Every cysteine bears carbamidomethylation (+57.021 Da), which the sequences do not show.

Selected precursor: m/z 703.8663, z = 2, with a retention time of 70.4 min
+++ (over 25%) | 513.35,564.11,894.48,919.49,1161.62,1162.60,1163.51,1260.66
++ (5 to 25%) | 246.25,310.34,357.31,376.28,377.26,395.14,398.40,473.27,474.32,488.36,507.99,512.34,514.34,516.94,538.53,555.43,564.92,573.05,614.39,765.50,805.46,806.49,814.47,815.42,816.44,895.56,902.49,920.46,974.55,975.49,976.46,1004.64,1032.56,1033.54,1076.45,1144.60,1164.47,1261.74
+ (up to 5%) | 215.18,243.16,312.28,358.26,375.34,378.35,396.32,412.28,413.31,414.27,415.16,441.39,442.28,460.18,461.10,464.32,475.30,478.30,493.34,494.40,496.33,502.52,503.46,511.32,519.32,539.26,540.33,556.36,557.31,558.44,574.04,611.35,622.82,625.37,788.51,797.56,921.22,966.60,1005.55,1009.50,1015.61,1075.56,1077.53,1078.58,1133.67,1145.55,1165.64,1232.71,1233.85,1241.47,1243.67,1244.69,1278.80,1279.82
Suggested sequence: RLQDEYNLEVK [99%]
Modified residues: none | Monoisotopic mass: 1405.7201 Da | Share of listed intensity explained: 58% | Bond coverage: 8 of 10 | Taxon: Bdellovibrio bacteriovorus | Measured neutral mass: 1405.718 Da
Peak identities: 246.25 y2, 357.31 y3-H2O, 375.34 y3, 398.40 b3, 488.36 y4, 496.33 b4-NH3, 513.35 b4, 514.34 b4 13C, 516.94 b8++, 614.39 a5, 625.37 b5-NH3, 765.50 y6, 788.51 b6-NH3, 805.46 b6, 806.49 b6 13C, 894.48 y7, 895.56 y7 13C, 902.49 b7-NH3, 919.49 b7, 920.46 b7 13C, 1009.50 y8, 1015.61 b8-NH3, 1032.56 b8, 1033.54 b8 13C, 1144.60 b9-NH3, 1145.55 b9-NH3 13C, 1161.62 b9, 1162.60 b9 13C, 1243.67 b10-NH3, 1260.66 b10, 1261.74 b10 13C

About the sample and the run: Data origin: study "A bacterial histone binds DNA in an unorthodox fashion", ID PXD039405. Experimental condition: organism: Bdellovibrio bacteriovorus; material: cells; extract: sucrose gradient top fraction (soluble cytosolic proteins); method: LTQ Orbitrap Velos, CID, 120 min stepped gradient. The peptides result from digestion with trypsin. Ion dissociation was performed by CID. Fragment masses are of low resolution, good to about 0.5 m/z.